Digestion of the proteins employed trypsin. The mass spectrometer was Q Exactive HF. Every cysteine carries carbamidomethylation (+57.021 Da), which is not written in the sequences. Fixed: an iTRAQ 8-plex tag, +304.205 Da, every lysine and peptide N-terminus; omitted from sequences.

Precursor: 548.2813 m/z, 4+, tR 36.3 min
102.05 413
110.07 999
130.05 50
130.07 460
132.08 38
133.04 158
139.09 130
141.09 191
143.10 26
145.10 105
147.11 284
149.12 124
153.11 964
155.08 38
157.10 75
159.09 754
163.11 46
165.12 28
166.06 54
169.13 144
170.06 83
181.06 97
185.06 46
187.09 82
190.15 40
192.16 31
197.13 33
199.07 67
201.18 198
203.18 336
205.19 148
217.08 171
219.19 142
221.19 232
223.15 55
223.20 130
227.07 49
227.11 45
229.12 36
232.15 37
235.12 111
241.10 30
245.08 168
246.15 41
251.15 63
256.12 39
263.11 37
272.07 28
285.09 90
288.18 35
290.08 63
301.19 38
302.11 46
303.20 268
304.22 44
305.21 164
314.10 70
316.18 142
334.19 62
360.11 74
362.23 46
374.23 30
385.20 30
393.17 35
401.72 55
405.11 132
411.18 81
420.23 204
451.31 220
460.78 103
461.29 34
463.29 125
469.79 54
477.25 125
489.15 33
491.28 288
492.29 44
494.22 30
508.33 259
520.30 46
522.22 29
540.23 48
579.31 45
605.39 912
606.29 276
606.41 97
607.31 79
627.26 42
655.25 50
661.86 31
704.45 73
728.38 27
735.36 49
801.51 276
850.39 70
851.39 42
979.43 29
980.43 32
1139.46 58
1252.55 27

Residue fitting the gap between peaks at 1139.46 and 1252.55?
The spacing of 113.09 matches leucine or isoleucine (L/I), whose residue mass is 113.08.

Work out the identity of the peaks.
451.31 y1 | 508.33 y2 | 605.39 y3 | 303.20 y3 2+ | 704.45 y4 | 801.51 y5 | 469.79 y6 2+ | 728.38 y10 2+ | 491.28 b1 | 735.36 b3 | 850.39 b4 | 979.43 b5 | 1139.46 b6 | 1252.55 b7 | 661.86 y9-H2O 2+ | 463.29 a1 | 405.11 DEC internal | 411.18 CIH internal | 489.15 DEDE internal | 102.05 E immonium | 110.07 H immonium | 133.04 C(cam) immonium | 159.09 W immonium | 980.43 b5 isotope

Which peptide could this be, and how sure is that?
WDEDECIHPVPGK, probability 99%

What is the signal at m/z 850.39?
Assignment for m/z 850.39: b4, i.e. the first 4 residues (WDED), charge 1+.

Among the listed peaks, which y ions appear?
y1, y2, y3, y4, y5, y6 and y10.

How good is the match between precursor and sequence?
The error is -3.5 ppm, given a calculated m/z of 548.2832.

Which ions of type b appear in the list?
b1, b3, b4, b5, b6 and b7.